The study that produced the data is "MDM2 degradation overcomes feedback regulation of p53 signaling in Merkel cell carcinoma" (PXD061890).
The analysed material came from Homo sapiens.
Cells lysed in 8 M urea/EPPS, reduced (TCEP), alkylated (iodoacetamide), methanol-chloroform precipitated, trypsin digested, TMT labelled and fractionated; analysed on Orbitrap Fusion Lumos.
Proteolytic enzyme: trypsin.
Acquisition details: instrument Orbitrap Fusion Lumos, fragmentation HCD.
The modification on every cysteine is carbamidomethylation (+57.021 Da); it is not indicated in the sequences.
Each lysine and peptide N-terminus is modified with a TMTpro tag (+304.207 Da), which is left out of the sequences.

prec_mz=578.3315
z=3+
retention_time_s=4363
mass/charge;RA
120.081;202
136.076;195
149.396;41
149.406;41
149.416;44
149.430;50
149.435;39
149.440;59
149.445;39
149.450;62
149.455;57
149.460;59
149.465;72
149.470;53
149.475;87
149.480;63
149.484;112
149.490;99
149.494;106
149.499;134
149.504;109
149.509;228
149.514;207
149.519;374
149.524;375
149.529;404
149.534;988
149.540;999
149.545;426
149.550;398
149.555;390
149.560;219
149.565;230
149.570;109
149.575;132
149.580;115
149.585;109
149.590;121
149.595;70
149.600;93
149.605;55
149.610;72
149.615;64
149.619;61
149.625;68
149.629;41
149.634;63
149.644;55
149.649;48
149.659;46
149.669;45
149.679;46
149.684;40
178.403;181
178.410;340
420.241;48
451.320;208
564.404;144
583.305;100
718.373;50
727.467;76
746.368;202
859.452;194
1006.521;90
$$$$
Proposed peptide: DYYLFYLK, confident, 99%
Chemical formula: C74[13C]14H127N11[15N]4O20
Calculated mass: 1731.9733 Da
Precursor mass error: -0.4 ppm
Order taken from the database: none
Assignments:
120.08	F immonium
136.08	Y immonium
420.24	b1
451.32	y1
564.40	y2
583.31	b2
718.37	a3
727.47	y3
746.37	b3
859.45	b4
1006.52	b5